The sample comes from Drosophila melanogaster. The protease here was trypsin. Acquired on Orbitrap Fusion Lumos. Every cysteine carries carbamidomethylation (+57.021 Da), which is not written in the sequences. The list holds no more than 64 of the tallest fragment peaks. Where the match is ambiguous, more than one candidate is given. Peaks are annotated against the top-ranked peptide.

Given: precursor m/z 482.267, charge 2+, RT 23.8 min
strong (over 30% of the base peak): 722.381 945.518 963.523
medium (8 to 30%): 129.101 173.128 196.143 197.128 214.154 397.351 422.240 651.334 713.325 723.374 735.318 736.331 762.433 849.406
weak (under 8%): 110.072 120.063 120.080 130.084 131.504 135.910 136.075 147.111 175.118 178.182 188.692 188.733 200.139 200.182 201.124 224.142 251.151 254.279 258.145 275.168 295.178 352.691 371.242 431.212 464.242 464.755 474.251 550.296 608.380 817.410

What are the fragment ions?
* 120.080 = F immonium
* 129.101 = y1-H2O+
* 130.084 = y1-NH3+
* 147.111 = y1+
* 200.139 = y2-H2O+
* 201.124 = y2-NH3+
* 214.154 = a2+
* 224.142 = b2-H2O+
* 258.145 = y3-NH3+
* 275.168 = y3+
* 295.178 = b3-H2O+
* 352.691 = y7-H2O++
* 422.240 = y4+
* 550.296 = y5+
* 651.334 = y6+
* 722.381 = y7+
* 817.410 = b8+

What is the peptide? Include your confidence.
* QIATQFGAK, probability 0.99

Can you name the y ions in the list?
y1, y3, y4, y5, y6 and y7.